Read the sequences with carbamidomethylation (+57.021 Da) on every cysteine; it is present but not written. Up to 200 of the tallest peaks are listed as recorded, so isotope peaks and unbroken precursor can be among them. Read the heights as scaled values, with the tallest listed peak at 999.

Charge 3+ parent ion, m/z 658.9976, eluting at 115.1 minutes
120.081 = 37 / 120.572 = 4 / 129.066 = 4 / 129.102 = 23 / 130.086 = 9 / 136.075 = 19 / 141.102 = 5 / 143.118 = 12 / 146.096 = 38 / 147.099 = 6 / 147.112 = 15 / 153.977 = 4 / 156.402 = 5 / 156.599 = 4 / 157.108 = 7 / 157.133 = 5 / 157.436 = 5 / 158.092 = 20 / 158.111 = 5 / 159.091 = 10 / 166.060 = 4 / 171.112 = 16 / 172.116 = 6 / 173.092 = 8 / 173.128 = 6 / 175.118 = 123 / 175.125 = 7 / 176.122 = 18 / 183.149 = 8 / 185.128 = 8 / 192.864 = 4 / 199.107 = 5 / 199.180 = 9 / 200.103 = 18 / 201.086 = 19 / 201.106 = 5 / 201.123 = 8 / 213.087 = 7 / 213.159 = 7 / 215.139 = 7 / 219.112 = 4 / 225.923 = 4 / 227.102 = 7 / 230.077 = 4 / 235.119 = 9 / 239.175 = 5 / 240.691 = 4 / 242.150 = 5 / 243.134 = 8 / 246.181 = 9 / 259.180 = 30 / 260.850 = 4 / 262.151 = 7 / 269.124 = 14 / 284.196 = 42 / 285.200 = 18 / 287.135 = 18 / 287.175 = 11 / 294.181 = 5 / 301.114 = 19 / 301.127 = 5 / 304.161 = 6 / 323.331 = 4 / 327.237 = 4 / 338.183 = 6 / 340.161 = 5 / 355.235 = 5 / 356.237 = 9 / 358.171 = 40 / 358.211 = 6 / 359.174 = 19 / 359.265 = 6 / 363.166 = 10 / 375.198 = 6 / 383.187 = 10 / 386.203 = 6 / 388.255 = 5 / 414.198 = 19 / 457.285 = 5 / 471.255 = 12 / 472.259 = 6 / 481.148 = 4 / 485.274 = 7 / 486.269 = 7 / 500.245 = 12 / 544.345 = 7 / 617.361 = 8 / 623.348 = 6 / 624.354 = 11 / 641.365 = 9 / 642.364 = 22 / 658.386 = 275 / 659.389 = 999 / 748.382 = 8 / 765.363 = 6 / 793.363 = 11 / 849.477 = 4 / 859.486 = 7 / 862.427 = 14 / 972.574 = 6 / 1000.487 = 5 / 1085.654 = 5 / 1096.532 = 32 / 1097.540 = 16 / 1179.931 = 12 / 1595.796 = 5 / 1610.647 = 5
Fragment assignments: y1 (175.118), imm F (120.081), y9 (1096.532), a2 (259.180), y1-NH3 (158.092), imm Y (136.075), y1 iso1 (176.122), y2-NH3 (287.135), y9 iso1 (1097.540), y7 (862.427), y8(2+) (500.245), b2 (287.175), internal-AQY (363.166), y6 (748.382), y1-H2O (157.108), b4 (486.269), b3 (358.211), y2 (304.161)
Possible identities:
- (+26)-IFAQYMVPHNLETTER [90%]
Modified residues: an acetaldehyde adduct on the N-terminus
Intensity explained: 16%
Bonds covered: 9 of 15
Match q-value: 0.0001
Taxon: Homo sapiens
Measured neutral mass: 1973.971 Da

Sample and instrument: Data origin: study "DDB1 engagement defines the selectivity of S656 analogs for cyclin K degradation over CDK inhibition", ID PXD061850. Sample organism: Homo sapiens. OCI-AML5 cells treated with DMSO or 8 µM S656 for 5 h, lysed in Triton X-100 buffer, trypsin digested; Q Exactive HF with FAIMS stepping six compensation voltages, m/z 540-661 window; PEAKS X Pro and DEP analysis. Experimental condition: strain: OCI-AML5; material: cells. Proteolytic enzyme: trypsin. Spectra from Q Exactive HF, fragmentation method HCD.